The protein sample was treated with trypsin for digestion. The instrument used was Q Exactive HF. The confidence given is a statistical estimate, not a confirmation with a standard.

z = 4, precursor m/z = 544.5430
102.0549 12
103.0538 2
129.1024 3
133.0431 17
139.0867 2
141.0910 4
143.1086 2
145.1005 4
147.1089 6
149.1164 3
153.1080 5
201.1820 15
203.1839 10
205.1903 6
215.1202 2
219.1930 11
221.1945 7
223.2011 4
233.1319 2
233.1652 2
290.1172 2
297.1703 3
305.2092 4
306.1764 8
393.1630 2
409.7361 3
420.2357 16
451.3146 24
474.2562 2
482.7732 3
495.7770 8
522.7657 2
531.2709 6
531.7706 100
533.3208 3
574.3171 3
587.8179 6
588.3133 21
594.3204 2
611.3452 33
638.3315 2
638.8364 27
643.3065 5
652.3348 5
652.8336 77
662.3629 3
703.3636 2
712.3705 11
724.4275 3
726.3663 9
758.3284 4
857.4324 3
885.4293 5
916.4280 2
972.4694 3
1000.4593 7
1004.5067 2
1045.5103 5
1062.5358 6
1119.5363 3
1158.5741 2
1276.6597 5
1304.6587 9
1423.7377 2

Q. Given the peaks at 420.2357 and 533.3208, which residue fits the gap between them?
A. A gap of 113.0851 fits leucine or isoleucine (L/I), residue mass 113.0841.

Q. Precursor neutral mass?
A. 2174.143 Da, calculated as (m/z − 1.00728) × 4.

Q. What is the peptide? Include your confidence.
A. (+304.21)-DIEREDIEFIC(+57.02)K(+304.21) - 99%

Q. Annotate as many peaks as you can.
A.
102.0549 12 imm E
103.0538 2 ?
129.1024 3 ?
133.0431 17 imm C(cam)
139.0867 2 ?
141.0910 4 ?
143.1086 2 ?
145.1005 4 ?
147.1089 6 ?
149.1164 3 ?
153.1080 5 ?
201.1820 15 ?
203.1839 10 ?
205.1903 6 ?
215.1202 2 ?
219.1930 11 ?
221.1945 7 ?
223.2011 4 ?
233.1319 2 ?
233.1652 2 ?
290.1172 2 ?
297.1703 3 ?
305.2092 4 intact tag
306.1764 8 y_2 2+
393.1630 2 ?
409.7361 3 b_4 2+
420.2357 16 b_1
451.3146 24 y_1
474.2562 2 b_5 2+
482.7732 3 ?
495.7770 8 ?
522.7657 2 b_6-H2O 2+
531.2709 6 ?
531.7706 100 b_6 2+
533.3208 3 b_2
574.3171 3 ?
587.8179 6 ?
588.3133 21 b_7 2+
594.3204 2 y_2-NH3
611.3452 33 y_2
638.3315 2 ?
638.8364 27 ?
643.3065 5 ?
652.3348 5 ?
652.8336 77 b_8 2+
662.3629 3 b_3
703.3636 2 ?
712.3705 11 ?
724.4275 3 y_3
726.3663 9 b_9 2+
758.3284 4 ?
857.4324 3 ?
885.4293 5 ?
916.4280 2 ?
972.4694 3 ?
1000.4593 7 ?
1004.5067 2 ?
1045.5103 5 b_6-NH3
1062.5358 6 b_6
1119.5363 3 ?
1158.5741 2 b_7-NH3
1276.6597 5 a_8
1304.6587 9 b_8
1423.7377 2 ?

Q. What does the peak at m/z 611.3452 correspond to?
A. The ion observed at m/z 611.3452 is y_2. It represents the last 2 residues (CK), charge 1+.

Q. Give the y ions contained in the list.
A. y1, y2 and y3.